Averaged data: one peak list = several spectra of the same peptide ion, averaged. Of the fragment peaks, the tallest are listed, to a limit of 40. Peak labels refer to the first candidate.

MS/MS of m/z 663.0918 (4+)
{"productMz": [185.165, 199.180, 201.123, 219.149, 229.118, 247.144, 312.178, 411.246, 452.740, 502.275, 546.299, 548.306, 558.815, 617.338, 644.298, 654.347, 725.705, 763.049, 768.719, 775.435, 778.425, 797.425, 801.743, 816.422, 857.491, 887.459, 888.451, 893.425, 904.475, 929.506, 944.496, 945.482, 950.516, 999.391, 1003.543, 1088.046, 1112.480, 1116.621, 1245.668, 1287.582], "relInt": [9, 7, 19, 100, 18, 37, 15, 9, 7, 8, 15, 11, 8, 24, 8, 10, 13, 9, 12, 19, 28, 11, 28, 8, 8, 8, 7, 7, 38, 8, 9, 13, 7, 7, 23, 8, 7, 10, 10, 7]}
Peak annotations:
312.178 → y2 +HR
411.246 → y3 +V
548.306 → y4 +H
775.435 → y6 +IN
904.475 → y7 +E
452.740 → y7 2+
1003.543 → y8 +V
502.275 → y8 2+
1116.621 → y9 +L
558.815 → y9 2+
1245.668 → y10 +E
857.491 → y15 2+
950.516 → y17 2+ +GE
1088.046 → y19 2+ +C[Carbamidomethyl]D
725.705 → y19 3+
768.719 → y20 3+ +E
801.743 → y21 3+ +V
247.144 → b2 +FV
219.149 → a2
201.123 → internal-VE-CO
229.118 → internal-VE
Putative IDs:
1. FVVEC[Carbamidomethyl]DGEKAGLVELVEINHVHR 99%
Modified residues: carbamidomethylation on C5; Molecular formula: C116H185N33O36S; Calculated monoisotopic mass: 2648.3381 Da; Source protein: Spermidine N(1)-acetyltransferase (speG, P0A951)

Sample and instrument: The sample derives from Escherichia coli. Frag. method: HCD.